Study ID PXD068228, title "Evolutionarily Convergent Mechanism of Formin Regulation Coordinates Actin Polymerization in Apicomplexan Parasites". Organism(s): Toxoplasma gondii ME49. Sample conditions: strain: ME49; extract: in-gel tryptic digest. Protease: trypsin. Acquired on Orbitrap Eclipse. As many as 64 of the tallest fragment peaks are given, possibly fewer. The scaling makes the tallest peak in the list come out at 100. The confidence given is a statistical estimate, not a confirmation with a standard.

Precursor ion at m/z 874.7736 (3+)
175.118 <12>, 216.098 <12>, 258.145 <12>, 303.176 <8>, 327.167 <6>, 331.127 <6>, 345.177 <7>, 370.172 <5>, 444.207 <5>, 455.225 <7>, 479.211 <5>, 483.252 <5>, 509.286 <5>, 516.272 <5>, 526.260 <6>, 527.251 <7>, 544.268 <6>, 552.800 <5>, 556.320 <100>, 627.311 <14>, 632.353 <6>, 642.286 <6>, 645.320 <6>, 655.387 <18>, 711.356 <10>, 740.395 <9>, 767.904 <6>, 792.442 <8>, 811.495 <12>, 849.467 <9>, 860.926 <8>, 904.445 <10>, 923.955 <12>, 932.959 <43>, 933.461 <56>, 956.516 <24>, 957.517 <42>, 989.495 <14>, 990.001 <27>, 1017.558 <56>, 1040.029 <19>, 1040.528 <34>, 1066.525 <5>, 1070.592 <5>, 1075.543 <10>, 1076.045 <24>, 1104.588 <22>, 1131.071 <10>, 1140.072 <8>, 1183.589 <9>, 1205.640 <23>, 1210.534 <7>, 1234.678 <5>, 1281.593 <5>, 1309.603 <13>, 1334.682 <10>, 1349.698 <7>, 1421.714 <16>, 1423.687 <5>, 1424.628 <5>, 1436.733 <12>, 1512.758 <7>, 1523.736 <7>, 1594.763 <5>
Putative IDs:
* SGLSQATIGSGELSETSPAGHVPGVGAR, secure
Chemical formula: C109H180N34O41 | Monoisotopic mass: 2621.3045 Da | Mass error: -2.1 ppm | Share of listed intensity explained: 77% | Backbone bonds with an ion: 20 of 27 | Order not shown by the fragments: S1-L3, G11-E12, P18-A19, P23-V25, G26-A27
Labelled peaks:
175.118 <12> y1, 216.098 <12> int SQ, 258.145 <12> b3, 303.176 <8> y3, 327.167 <6> b4-H2O, 331.127 <6> int GSGE, 345.177 <7> b4, 370.172 <5> ?, 444.207 <5> ?, 455.225 <7> b5-H2O, 479.211 <5> ?, 483.252 <5> ?, 509.286 <5> y11²⁺, 516.272 <5> ?, 526.260 <6> b6-H2O, 527.251 <7> b6-NH3, 544.268 <6> b6, 552.800 <5> y12²⁺, 556.320 <100> y6, 627.311 <14> b7-H2O, 632.353 <6> ?, 642.286 <6> ?, 645.320 <6> b7, 655.387 <18> y7, 711.356 <10> y15²⁺, 740.395 <9> b8-H2O, 767.904 <6> y16²⁺, 792.442 <8> y8, 811.495 <12> ?, 849.467 <9> y9, 860.926 <8> y18²⁺, 904.445 <10> y19²⁺, 923.955 <12> y20-H2O²⁺, 932.959 <43> y20²⁺, 933.461 <56> y20²⁺ 13C, 956.516 <24> ?, 957.517 <42> ?, 989.495 <14> y21²⁺, 990.001 <27> y21²⁺ 13C, 1017.558 <56> y11, 1040.029 <19> y22²⁺, 1040.528 <34> y22²⁺ 13C, 1066.525 <5> y23-H2O²⁺, 1070.592 <5> ?, 1075.543 <10> y23²⁺, 1076.045 <24> y23²⁺ 13C, 1104.588 <22> y12, 1131.071 <10> y24-NH3²⁺, 1140.072 <8> ?, 1183.589 <9> b13-H2O, 1205.640 <23> y13, 1210.534 <7> ?, 1234.678 <5> ?, 1281.593 <5> ?, 1309.603 <13> ?, 1334.682 <10> y14, 1349.698 <7> ?, 1421.714 <16> y15, 1423.687 <5> ?, 1424.628 <5> ?, 1436.733 <12> ?, 1512.758 <7> ?, 1523.736 <7> ?, 1594.763 <5> ?